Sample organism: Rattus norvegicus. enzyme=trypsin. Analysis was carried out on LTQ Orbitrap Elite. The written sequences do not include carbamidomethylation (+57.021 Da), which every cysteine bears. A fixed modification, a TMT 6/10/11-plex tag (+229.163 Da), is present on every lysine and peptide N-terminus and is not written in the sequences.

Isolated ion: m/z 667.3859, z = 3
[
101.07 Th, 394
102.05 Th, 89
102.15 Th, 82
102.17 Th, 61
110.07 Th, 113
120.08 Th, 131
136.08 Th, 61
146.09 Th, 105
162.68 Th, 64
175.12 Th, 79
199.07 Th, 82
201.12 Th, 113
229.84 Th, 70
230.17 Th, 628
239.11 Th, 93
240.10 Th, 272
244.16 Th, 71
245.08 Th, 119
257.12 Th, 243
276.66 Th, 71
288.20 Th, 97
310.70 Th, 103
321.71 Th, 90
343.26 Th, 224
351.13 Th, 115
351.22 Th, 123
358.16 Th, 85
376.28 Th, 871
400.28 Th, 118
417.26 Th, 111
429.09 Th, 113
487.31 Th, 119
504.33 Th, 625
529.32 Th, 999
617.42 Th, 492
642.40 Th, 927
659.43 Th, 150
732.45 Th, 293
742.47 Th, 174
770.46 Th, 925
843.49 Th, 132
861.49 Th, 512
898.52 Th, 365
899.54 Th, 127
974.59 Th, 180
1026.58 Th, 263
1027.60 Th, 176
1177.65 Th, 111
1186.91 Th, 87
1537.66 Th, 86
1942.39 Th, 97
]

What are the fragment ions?
101.07,Q immonium
102.05,E immonium
230.17,intact tag
244.16,y2-NH3^2
245.08,int(ED)
257.12,int(QQ)
343.26,b1
358.16,int(IED)
376.28,y1
400.28,b2
487.31,y2-NH3
504.33,y2
529.32,b3
617.42,y3
642.40,b4
732.45,y4
770.46,b5
861.49,y5
898.52,b6
1026.58,b7

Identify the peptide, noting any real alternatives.
1. IGELQQQIEDLQK - almost certain

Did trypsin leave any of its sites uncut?
None present.

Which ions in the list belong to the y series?
y1, y2, y3, y4 and y5.